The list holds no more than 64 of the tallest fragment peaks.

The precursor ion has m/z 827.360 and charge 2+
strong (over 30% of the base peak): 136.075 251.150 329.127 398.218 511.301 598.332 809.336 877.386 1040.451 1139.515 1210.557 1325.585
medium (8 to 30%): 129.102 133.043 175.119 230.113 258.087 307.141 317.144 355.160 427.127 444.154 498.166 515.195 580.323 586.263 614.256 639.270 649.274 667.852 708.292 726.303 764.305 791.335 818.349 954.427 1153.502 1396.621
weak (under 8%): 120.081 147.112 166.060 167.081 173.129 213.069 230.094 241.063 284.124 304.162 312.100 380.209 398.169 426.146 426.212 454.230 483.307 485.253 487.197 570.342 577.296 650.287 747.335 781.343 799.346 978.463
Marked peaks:
a1	133.043
immonium Y	136.075
y1	175.119
a2	230.094
b2	258.087
internal PAD	284.124
y2	304.162
b3	329.127
internal PADA	355.160
b4-H2O	426.146
b4	444.154
internal PADAV	454.230
a5	487.197
b5	515.195
a6	586.263
b6	614.256
y5	649.274
y13(2+)	747.335
y6	764.305
p-H2O(2+)	818.349
y7	877.386
y8	1040.451
y9	1139.515
y10	1210.557
y11	1325.585
y12	1396.621
Peptide call: C[Carbamidomethyl]PADAVYLDSEEER
Confidence: 99%
Elemental formula: C68H104N18O28S | Monoisotopic mass: 1652.6988 Da | Bond coverage: 11 of 13 | Species: Homo sapiens | Precursor neutral mass: 1652.705 Da | Order not shown by the fragments: S10-E12

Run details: Taxonomy: Homo sapiens. Conditions of this sample: material: cultured cells; medium: RPMI 1640 with 10% fetal calf serum. These are HCD spectra.